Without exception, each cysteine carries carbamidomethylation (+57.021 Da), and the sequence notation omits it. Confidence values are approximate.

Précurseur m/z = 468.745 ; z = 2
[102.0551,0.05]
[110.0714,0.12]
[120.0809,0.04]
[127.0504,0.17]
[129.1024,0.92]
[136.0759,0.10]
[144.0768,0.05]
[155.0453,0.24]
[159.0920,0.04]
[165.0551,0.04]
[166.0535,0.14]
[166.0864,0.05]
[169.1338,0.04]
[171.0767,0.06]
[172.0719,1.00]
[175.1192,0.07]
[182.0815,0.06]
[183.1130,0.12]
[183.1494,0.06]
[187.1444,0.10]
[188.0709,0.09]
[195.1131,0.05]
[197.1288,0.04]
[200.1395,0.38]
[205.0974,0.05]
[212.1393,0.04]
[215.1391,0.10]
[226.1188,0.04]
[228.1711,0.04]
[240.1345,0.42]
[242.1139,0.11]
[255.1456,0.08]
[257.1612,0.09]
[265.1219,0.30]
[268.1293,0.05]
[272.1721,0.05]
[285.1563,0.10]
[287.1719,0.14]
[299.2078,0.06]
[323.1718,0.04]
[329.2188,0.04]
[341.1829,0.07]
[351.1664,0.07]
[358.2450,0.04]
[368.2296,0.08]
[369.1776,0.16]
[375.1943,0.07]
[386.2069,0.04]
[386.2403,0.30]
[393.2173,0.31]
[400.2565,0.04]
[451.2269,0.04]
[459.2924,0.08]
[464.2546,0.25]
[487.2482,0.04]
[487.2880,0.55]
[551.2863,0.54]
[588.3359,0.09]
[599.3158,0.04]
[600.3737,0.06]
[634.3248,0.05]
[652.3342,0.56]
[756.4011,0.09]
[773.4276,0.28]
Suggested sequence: GNITSAKVM[+15.9949], 99%
Explained intensity: 60% | Cleavages seen: 7 of 8 | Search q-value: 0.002 | Precursor neutral mass: 935.475 Da | Peptide ends: one end was not made by the enzyme | Order not fixed by the main ion series: G1-N2
Ions assigned:
102.0551 → y1-CH4SO
144.0768 → a2
155.0453 → b2-NH3
166.0535 → y1
172.0719 → b2
187.1444 → internal-IT-CO
197.1288 → internal-IT-H2O
200.1395 → internal-AK
215.1391 → internal-IT
228.1711 → internal-KV
257.1612 → a3
265.1219 → y2
268.1293 → b3-NH3
285.1563 → b3
287.1719 → internal-SAK
299.2078 → internal-AKV
329.2188 → y3-CH4SO
369.1776 → b4-NH3
386.2069 → b4
386.2403 → internal-SAKV
393.2173 → y3
400.2565 → y4-CH4SO
464.2546 → y4
487.2880 → y5-CH4SO
551.2863 → y5
588.3359 → y6-CH4SO
634.3248 → y6-H2O
652.3342 → y6

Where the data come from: Sample origin: Caenorhabditis elegans. Recorded for this sample: strain: syp-4::ha(ie29); gfp::cosa-1(meIs8); genotype: HA-tagged SYP-4, GFP-tagged COSA-1; material: meiotic nuclei from germline; time: young adult (48 hours after L1); medium: peptone-enriched nematode growth medium with E. coli OP50; treatment: bait: anti-HA antibody (SYP-4::HA); extract: anti-HA immunoprecipitation, in-gel digestion. Digestion protease: chymotrypsin.